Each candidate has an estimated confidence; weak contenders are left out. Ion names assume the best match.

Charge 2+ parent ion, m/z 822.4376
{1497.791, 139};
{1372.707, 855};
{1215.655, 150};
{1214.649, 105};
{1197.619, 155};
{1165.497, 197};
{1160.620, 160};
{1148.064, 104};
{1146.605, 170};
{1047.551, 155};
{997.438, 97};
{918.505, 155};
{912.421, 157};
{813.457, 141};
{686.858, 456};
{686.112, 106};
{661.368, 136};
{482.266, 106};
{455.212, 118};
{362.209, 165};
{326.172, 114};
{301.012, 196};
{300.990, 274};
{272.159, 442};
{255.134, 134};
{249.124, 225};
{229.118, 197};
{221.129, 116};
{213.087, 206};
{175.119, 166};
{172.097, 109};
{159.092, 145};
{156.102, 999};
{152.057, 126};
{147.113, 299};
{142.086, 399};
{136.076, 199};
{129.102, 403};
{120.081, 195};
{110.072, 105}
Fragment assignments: y1 +K 147.11 | y5 661.37 | y8 +TGV 918.51 | y9 +E 1047.55 | y10 +L 1160.62 | y12 +PD 1372.71 | y12 2+ 686.86 | b2 +AK(lac) 272.16 | y1-H2O 129.10 | b2-NH3 255.13 | int PDL 326.17 | int PDLE 455.21 | Imm-W 159.09
Proposed peptide: AK(lac)PDLETGVQLSWK
Posterior probability: 40%
Lower-ranked matches: none
Measured neutral mass: 1642.861 Da

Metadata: The specimen is from Frankliniella sp. BIOUG14947-G11. Whole thrips ground in liquid nitrogen, urea lysis, TCA precipitation, trypsin digestion, anti-L-lactyllysine antibody immunoaffinity enrichment; nanoLC reversed-phase C18, 60 min gradient, Orbitrap data-dependent MS/MS (HCD). Recorded for this sample: material: whole insect; extract: anti-lactyllysine immunoaffinity enrichment. Protease used: trypsin. Spectra from Q Exactive HF, fragmentation method HCD.